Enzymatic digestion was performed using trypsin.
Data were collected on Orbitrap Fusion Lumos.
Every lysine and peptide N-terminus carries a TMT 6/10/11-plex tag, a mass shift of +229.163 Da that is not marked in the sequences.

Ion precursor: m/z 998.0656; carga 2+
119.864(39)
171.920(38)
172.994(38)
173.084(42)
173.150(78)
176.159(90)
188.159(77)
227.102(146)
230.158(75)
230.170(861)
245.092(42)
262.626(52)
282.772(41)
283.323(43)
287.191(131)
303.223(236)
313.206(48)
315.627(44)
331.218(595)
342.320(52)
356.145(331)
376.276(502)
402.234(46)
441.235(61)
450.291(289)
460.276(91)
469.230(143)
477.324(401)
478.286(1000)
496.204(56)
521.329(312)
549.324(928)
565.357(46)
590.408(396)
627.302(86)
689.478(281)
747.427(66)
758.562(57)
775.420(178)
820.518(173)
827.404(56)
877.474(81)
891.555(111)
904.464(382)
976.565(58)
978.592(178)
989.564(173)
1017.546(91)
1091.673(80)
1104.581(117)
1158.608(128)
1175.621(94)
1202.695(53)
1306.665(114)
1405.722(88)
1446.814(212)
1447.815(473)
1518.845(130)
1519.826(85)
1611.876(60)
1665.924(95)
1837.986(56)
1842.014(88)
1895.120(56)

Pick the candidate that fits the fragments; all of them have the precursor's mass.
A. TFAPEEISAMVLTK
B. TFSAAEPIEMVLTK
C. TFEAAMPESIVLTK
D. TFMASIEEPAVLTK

Candidate A, TFAPEEISAMVLTK. Count the b and y ions that match: 19 for A, 10 for B, 8 for C and 8 for D.

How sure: 0.99
Peaks accounted for: y1 (376.276); y2 (477.324); y3 (590.408); y4 (689.478); y5 (820.518); y6 (891.555); y7 (978.592); y8 (1091.673); y11 (1446.814); b1 (331.218); b2 (478.286); b3 (549.324); b5 (775.420); b6 (904.464); b7 (1017.546); b8 (1104.581); b9 (1175.621); b10 (1306.665); b11 (1405.722); y9-18 (1202.695); b2-18 (460.276); a1 (303.223); a2 (450.291); a3 (521.329); a5 (747.427); PE internal (227.102); PEE internal (356.145); PEEI internal (469.230); PEEISA internal (627.302); cleaved tag (230.170)